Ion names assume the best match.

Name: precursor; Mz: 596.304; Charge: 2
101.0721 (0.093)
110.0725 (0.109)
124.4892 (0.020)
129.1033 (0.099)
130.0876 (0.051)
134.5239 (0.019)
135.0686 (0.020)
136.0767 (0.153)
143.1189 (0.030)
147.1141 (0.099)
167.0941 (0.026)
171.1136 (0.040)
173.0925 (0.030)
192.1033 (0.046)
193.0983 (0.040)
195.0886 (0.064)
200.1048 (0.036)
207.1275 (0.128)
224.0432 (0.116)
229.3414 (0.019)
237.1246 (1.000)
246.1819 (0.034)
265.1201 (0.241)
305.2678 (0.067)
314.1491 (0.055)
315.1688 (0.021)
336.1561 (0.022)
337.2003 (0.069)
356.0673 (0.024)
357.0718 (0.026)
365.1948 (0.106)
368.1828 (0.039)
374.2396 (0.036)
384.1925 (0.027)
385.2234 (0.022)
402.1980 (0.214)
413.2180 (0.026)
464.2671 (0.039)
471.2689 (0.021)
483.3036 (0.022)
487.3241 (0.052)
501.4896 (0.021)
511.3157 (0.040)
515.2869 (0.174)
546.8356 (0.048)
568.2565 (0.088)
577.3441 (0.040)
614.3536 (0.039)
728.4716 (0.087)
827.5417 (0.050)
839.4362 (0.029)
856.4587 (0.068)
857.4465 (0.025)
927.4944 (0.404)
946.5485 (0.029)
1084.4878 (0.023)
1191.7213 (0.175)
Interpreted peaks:
mz,ion
147.1141,y1
315.1688,y3
402.1980,y4
515.2869,y5
614.3536,y6
856.4587,y8
927.4944,y9
265.1201,b2
336.1561,b3
129.1033,y1-H2O
130.0876,y1-NH3
384.1925,y4-H2O
839.4362,y8-NH3
237.1246,a2
200.1048,int(AQ)
314.1491,int(AQN)
413.2180,int(AQNV)
101.0721,imm(Q)
136.0767,imm(Y)
Best hit: TYAQNVISN(-17.03)AK (likely)

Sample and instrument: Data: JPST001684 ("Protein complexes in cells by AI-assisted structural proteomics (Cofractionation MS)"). The specimen is from Bacillus subtilis subsp. subtilis str. 168. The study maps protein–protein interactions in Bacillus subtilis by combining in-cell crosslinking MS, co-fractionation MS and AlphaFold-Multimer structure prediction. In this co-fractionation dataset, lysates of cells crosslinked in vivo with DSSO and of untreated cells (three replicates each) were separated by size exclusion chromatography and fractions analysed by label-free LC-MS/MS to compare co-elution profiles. The sample: strain: 168. The protease here was trypsin. Instrument used: Q Exactive.